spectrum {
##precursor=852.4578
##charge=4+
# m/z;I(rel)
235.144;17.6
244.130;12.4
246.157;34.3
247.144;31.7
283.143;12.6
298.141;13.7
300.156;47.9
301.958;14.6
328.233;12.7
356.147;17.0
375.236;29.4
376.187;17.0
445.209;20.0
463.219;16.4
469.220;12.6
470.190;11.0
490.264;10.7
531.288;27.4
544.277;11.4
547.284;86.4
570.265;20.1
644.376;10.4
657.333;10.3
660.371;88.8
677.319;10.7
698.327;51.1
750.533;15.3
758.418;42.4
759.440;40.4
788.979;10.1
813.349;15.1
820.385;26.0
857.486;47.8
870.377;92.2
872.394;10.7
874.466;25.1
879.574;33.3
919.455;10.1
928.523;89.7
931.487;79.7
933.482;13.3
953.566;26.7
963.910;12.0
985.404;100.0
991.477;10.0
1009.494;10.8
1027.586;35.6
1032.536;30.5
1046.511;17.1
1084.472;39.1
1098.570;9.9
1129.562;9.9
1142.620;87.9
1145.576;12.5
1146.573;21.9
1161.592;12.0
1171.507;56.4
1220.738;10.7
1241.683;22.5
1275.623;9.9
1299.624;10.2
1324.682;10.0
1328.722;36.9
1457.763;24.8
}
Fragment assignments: 375.236 (y3), 490.264 (y4), 547.284 (y5), 660.371 (y6), 759.440 (y7), 874.466 (y8), 931.487 (y9), 1032.536 (y10), 1146.573 (y11), 1275.623 (y12), 328.233 (b3), 750.533 (b7), 879.574 (b8), 1220.738 (b11), 788.979 (b14++), 953.566 (b17++), 1324.682 (b24++), 1129.562 (y11-NH3), 356.147 (internal PEE), 470.190 (internal PEEN)
Shortlist:
* KAKPVLLEPIMKVEVETPEENTGDVIGDLSR (prob. 99%)
Modifications: none | Theoretical neutral mass: 3405.8065 Da | Matched intensity: 32% | Bonds covered: 16 of 30 | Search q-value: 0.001 | Neutral mass: 3405.802 Da | Order not fixed by the main ion series: K1-K3, P4-L7, P9-M11, K12-E14, V15-T17, P18-E19, L29-R31

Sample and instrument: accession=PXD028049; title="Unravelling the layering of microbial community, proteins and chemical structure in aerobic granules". The protease here was trypsin. These spectra were measured on Q Exactive HF.